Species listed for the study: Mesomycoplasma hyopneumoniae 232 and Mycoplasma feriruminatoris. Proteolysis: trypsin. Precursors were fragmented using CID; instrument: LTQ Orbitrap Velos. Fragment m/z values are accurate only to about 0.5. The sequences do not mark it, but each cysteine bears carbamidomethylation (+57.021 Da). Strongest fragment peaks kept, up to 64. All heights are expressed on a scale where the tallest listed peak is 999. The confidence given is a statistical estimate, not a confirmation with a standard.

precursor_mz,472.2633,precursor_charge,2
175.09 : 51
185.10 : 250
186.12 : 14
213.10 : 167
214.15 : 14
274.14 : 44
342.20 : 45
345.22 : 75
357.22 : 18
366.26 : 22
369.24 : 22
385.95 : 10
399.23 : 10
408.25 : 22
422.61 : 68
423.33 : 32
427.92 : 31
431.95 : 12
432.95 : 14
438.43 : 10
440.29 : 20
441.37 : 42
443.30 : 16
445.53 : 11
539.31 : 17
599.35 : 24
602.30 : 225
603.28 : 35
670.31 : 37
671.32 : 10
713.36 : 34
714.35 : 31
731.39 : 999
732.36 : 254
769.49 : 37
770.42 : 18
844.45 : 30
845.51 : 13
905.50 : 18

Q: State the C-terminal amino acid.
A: R (arginine).

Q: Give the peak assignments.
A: 175.09 [y1 +R] | 274.14 [y2 +V] | 345.22 [y3 +A] | 602.30 [y5 +EQ] | 731.39 [y6 +E] | 366.26 [y6 2+] | 844.45 [y7 +I] | 213.10 [b2 +VI] | 342.20 [b3 +E] | 599.35 [b5 +EQ] | 670.31 [b6 +A] | 769.49 [b7 +V] | 713.36 [y6-H2O] | 185.10 [a2] | 603.28 [y5 isotope] | 671.32 [b6 isotope] | 732.36 [y6 isotope] | 770.42 [b7 isotope] | 845.51 [y7 isotope]

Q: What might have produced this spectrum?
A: VIEEQAVR 0.99